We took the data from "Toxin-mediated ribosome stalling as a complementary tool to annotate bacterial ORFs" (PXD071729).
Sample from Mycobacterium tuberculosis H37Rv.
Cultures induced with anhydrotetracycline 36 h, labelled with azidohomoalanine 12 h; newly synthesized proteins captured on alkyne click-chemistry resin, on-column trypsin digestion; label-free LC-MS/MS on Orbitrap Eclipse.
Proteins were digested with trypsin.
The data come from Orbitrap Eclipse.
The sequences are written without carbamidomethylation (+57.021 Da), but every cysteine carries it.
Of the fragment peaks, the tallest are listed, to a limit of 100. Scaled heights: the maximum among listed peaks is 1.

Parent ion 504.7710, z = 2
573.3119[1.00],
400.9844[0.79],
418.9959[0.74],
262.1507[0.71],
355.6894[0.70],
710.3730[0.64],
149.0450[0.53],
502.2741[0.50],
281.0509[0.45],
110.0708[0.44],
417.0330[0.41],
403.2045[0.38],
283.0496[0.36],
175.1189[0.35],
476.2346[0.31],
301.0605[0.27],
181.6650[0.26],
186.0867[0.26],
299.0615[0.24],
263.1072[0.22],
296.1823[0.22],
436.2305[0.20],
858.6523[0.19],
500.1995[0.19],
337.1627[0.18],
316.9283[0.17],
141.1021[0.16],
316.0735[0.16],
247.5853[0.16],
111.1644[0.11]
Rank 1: ANIHAVGGNR (99%)
Molecular formula: C41H69N17O13 | Calculated mass: 1007.5261 Da | Bond coverage: 6 of 9 | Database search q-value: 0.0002 | Protein match: Phenyloxazoline synthase MbtB (mbtB, P9WQ63) | Protein's organism: Mycobacterium tuberculosis | Measured neutral mass: 1007.527 Da
Marked peaks: 110.0708 [immonium H]; 175.1189 [y1]; 186.0867 [b2]; 355.6894 [y7^2]; 403.2045 [y4]; 436.2305 [b4]; 502.2741 [y5]; 573.3119 [y6]; 710.3730 [y7]